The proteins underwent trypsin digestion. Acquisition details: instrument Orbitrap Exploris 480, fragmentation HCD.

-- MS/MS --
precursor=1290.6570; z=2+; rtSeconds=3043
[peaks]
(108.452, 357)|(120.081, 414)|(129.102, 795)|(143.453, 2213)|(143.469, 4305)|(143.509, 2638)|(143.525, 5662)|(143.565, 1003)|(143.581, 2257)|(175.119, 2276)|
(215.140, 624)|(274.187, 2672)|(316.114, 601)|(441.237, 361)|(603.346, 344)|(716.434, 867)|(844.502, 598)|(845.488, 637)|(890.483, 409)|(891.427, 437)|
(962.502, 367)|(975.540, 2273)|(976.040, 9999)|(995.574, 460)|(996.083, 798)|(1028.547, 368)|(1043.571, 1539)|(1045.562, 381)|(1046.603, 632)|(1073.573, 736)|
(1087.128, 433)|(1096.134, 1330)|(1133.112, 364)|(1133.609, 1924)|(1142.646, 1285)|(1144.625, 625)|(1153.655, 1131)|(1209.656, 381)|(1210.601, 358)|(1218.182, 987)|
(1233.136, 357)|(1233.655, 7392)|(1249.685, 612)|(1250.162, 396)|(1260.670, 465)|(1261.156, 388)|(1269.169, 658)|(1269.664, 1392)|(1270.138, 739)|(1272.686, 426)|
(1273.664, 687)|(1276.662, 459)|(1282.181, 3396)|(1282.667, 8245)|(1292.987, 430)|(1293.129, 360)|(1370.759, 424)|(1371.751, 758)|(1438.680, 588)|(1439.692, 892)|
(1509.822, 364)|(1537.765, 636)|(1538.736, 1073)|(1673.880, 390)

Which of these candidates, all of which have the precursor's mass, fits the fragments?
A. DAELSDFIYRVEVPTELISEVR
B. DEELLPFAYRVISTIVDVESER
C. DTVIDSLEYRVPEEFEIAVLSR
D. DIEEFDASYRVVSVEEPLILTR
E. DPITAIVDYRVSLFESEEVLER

A fits best. Ion matches (b and y): 14 for A, 2 for B, 3 for C, 2 for D and 2 for E.

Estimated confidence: highly likely
Peak annotations: 274.187 (y2); 175.119 (y1); 975.540 (y16^2); 1043.571 (y9); 1142.646 (y10); 1439.692 (b12 isotope); 716.434 (y6); 845.488 (y7); 1537.765 (b13); 316.114 (b3); 1438.680 (b12); 1370.759 (y12); 120.081 (Imm-F); 1509.822 (y13-NH3); 1133.112 (y19^2); 1233.136 (y21^2); 603.346 (y5)